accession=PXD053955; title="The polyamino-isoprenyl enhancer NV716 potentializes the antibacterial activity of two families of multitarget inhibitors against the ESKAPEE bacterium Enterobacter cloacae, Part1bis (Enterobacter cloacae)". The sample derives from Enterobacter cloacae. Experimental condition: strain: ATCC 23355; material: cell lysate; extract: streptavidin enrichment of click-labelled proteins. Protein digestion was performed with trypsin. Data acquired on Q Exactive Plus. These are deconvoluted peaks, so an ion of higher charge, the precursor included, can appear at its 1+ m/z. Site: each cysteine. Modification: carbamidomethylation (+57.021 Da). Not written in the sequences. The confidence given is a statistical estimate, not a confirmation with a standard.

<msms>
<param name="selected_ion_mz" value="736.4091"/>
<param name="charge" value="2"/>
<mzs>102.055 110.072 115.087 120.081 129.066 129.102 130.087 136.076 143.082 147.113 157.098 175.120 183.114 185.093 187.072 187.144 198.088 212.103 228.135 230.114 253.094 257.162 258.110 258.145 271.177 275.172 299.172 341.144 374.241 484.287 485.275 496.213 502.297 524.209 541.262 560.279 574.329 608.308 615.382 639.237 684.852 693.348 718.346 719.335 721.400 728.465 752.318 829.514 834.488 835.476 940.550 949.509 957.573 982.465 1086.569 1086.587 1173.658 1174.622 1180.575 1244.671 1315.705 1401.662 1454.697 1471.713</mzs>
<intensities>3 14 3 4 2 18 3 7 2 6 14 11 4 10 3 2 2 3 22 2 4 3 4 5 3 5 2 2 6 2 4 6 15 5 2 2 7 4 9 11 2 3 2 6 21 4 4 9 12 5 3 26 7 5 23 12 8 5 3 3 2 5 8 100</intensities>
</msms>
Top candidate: GVAASEQTLIQVQK
Confidence: secure
Alternative assignments: none
Modified residues: none
Organism: Enterobacter cloacae
Order not fixed by the main ion series: G1-V2, S5-E6
Annotation: 228.135 = b3 | 129.102 = a2 | 502.297 = y4 | 157.098 = b2 | 829.514 = y7 | 615.382 = y5 | 1173.658 = y10 | 957.573 = y8 | 374.241 = y3 | 147.113 = y1 | 258.145 = y2-NH3 | 275.172 = y2 | 728.465 = y6 | 485.275 = y4-NH3 | 257.162 = y2-H2O | 940.550 = y8-NH3 | 271.177 = a4 | 102.055 = Imm-E | 130.087 = y1-NH3 | 212.103 = int(AAS-H2O) | 230.114 = int(AAS) | 484.287 = y4-H2O | 299.172 = b4